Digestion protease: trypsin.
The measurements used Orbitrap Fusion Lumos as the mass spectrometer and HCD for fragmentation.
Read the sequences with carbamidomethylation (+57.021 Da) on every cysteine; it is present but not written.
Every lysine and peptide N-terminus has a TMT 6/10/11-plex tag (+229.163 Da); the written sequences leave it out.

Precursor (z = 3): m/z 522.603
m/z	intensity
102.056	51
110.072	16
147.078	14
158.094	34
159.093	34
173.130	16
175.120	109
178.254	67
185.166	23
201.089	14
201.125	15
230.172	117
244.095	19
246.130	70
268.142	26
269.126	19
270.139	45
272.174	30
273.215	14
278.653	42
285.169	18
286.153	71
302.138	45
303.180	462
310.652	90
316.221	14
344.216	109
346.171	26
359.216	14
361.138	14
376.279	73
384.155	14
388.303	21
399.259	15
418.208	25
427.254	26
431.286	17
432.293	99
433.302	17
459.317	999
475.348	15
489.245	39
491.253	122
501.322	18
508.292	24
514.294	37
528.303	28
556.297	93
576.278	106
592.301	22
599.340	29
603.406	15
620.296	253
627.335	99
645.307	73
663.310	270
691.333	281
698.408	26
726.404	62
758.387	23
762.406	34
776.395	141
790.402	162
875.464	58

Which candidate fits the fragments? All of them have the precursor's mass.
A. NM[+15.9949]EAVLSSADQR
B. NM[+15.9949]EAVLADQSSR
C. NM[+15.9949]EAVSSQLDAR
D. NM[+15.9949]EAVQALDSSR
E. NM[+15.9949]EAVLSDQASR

It's A: NM[+15.9949]EAVLSSADQR.

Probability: 99%
Explained peaks:
| m/z | ion |
|---|---|
| 175.120 | y1 |
| 303.180 | y2 |
| 418.208 | y3 |
| 489.245 | y4 |
| 576.278 | y5 |
| 663.310 | y6 |
| 776.395 | y7 |
| 875.464 | y8 |
| 344.216 | b1 |
| 491.253 | b2 |
| 620.296 | b3 |
| 691.333 | b4 |
| 790.402 | b5 |
| 158.094 | y1-NH3 |
| 285.169 | y2-H2O |
| 286.153 | y2-NH3 |
| 758.387 | y7-H2O |
| 427.254 | b2-CH4SO |
| 556.297 | b3-CH4SO |
| 627.335 | b4-CH4SO |
| 726.404 | b5-CH4SO |
| 316.221 | a1 |
| 592.301 | a3 |
| 762.406 | a5 |
| 173.130 | LS-CO internal |
| 201.089 | EA internal |
| 201.125 | LS internal |
| 244.095 | DQ internal |
| 361.138 | SSAD internal |
| 102.056 | immonium E |
| 230.172 | intact tag |